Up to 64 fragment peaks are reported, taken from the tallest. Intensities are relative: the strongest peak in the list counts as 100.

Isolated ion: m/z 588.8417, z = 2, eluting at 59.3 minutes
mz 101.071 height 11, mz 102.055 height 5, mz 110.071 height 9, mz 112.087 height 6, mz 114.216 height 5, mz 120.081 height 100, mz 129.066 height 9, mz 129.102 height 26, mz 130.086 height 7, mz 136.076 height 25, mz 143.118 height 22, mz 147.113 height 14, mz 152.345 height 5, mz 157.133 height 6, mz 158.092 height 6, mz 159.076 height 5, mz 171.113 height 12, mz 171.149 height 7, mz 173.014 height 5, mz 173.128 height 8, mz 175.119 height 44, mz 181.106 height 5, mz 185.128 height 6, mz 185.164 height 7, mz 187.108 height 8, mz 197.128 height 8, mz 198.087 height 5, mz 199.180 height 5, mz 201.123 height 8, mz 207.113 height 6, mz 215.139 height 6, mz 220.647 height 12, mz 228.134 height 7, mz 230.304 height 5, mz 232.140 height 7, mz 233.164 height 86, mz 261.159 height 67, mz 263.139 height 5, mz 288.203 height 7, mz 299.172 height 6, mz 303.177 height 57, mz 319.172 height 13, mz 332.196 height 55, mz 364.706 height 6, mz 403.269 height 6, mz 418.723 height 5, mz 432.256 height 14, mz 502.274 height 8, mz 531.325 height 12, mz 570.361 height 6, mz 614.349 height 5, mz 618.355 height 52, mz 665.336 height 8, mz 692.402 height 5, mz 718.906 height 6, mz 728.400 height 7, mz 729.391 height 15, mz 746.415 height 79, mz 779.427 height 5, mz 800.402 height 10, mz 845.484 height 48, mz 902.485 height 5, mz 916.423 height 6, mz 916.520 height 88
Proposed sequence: FLAVQSVISGR, probability 0.99
Mods: none
Molecular formula: C53H89N15O15
Monoisotopic mass: 1175.6663 Da
Error: +2.2 ppm
Explained intensity: 71%
Backbone bonds with an ion: 9 of 10
From protein: Thyroglobulin (TG, P01266)
Position in protein: 284-294
Organism: Homo sapiens
Neutral mass: 1175.669 Da
Order taken from the database: F1-L2
Marked peaks: 101.071: immonium Q, 112.087: immonium R-NH3, 120.081: immonium F, 143.118: internal-AV-CO, 157.133: internal-LA-CO, 158.092: y1-NH3, 171.113: internal-AV, 173.128: internal-IS-CO, 175.119: y1, 185.128: internal-LA, 187.108: internal-SV, 201.123: internal-IS, 228.134: internal-VQ, 232.140: y2, 233.164: a2, 261.159: b2, 299.172: internal-AVQ, 319.172: y3, 332.196: b3, 364.706: y7-H2O 2+, 432.256: y4, 531.325: y5, 618.355: y6, 728.400: b7-NH3, 729.391: y7-NH3, 746.415: y7, 845.484: y8, 916.520: y9

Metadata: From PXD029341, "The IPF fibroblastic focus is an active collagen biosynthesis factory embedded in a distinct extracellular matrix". Organism of origin: Homo sapiens. Experimental condition: material: lung tissue, laser capture microdissected; clinical group: non-fibrotic control. The digesting enzyme was trypsin. MS2 spectra: HCD, acquired on Q Exactive HF.